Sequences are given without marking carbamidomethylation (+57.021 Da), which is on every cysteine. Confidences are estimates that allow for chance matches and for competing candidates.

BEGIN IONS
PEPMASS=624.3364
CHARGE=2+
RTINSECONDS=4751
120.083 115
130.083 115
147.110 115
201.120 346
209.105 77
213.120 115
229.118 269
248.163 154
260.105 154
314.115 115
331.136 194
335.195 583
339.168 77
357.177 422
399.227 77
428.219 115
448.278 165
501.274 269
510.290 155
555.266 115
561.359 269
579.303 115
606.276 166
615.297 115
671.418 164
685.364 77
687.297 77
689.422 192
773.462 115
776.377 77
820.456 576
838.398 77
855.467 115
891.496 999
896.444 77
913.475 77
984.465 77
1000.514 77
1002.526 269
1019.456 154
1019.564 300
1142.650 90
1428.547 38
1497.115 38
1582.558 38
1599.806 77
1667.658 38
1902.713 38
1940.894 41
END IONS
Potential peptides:
* DLQAMQLLSTK | firm, 99%
PTMs: none
Formula: C53H94N14O18S
Calculated mass: 1246.6591 Da
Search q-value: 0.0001
Neutral mass: 1246.658 Da
Stretches of unproven order: D1-L2, T10-K11
Interpreted peaks: 201.120 (a(2)), 229.118 (b(2)), 248.163 (y(2)), 260.105 (internal-MQ), 335.195 (y(3)), 339.168 (b(3)-H2O), 357.177 (b(3)), 428.219 (b(4)), 448.278 (y(4)), 501.274 (y(9)-H2O++), 510.290 (y(9)++), 561.359 (y(5)), 671.418 (y(6)-H2O), 689.422 (y(6)), 820.456 (y(7)), 891.496 (y(8)), 896.444 (b(8)-NH3), 913.475 (b(8)), 1000.514 (b(9)), 1002.526 (y(9)-NH3), 1019.564 (y(9))

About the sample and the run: Conditions of this sample: organism: Hordeum vulgare; strain: Golden Promise; material: embryo; extract: phosphopeptide enrichment (HAMMOC, titania). The protease here was trypsin. These spectra were measured on TripleTOF 5600.